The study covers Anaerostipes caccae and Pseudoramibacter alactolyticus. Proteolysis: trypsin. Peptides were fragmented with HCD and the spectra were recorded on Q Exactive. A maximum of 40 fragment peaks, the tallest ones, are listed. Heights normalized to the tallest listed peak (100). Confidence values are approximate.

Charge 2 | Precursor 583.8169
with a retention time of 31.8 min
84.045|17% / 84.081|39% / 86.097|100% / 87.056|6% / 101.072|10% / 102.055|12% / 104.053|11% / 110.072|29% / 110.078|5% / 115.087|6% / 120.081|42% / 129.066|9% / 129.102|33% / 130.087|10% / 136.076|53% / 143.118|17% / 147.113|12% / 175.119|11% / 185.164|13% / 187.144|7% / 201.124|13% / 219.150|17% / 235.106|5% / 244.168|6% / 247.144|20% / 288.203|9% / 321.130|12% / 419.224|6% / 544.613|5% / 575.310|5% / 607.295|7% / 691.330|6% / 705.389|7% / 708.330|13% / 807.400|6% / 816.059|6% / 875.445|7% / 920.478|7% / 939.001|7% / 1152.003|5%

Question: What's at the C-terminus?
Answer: Lysine, i.e. K.

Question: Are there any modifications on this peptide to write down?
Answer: No reportable modification.

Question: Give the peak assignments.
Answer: 84.081 is imm K-NH3, 86.097 is imm L/I, 101.072 is internal GA-CO, 104.053 is imm M, 120.081 is imm F, 129.066 is internal GA, 129.102 is y(1)-H2O, 130.087 is y(1)-NH3, 147.113 is y(1), 201.124 is internal VT, 219.150 is a(2), 247.144 is b(2), 419.224 is y(5), 575.310 is p-NH3^2, 607.295 is y(7), 708.330 is y(8), 807.400 is y(9), 920.478 is y(10)

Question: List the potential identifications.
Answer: FVIVTGMSGAGK, probability 0.99

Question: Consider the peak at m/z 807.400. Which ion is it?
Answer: m/z 807.400 represents y(9), namely the last 9 residues (VTGMSGAGK), charge 1+.

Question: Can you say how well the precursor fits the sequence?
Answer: The calculated value is m/z 583.8155, and the resulting error is +2.3 ppm.

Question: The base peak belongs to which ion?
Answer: For m/z 86.097, the assignment is imm L/I: the immonium ion of leucine or isoleucine.